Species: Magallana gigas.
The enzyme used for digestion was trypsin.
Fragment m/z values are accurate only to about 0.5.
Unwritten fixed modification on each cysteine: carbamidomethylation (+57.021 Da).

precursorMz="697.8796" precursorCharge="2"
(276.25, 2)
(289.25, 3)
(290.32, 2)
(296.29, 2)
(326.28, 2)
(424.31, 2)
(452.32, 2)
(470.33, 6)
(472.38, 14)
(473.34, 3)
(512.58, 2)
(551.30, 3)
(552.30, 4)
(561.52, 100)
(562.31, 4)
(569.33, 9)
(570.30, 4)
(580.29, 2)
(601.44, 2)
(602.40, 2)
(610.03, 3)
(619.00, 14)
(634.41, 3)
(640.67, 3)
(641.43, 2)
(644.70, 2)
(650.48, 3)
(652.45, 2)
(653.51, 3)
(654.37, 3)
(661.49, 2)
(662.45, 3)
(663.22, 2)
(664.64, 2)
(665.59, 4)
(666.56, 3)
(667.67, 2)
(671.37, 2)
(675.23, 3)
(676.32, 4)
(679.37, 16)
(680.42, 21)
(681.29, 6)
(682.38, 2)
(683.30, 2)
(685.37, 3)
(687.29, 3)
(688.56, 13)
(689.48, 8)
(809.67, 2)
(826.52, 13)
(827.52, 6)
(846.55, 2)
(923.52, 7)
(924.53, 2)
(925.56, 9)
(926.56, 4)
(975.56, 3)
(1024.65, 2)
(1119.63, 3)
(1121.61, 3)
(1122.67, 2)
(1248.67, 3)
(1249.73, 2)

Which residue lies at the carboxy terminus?
K (lysine).

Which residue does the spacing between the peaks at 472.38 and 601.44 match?
With a residue mass of 129.04, glutamate (E) matches the gap of 129.06.

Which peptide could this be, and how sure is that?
{"SADPVVKPEPVEK": "99%"}

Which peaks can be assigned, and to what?
276.25 y_2 | 452.32 b_5-H2O | 470.33 b_5 | 472.38 y_4 | 473.34 y_4 M+1 | 551.30 b_6-H2O | 561.52 y_10²⁺ | 569.33 b_6 | 570.30 b_6 M+1 | 601.44 y_5 | 619.00 y_11²⁺ | 654.37 y_12²⁺ | 679.37 b_7-H2O | 680.42 b_7-NH3 or y_6-H2O | 688.56 precursor-H2O²⁺ | 826.52 y_7 | 827.52 y_7 M+1 | 923.52 b_9 | 924.53 b_9 M+1 | 925.56 y_8 | 926.56 y_8 M+1 | 1119.63 b_11 | 1121.61 y_10 | 1122.67 y_10 M+1 | 1248.67 b_12 | 1249.73 b_12 M+1

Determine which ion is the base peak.
Identity of m/z 561.52: y_10²⁺ - the last 10 residues (PVVKPEPVEK), charge 2+.

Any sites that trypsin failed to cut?
Missed sites: 0.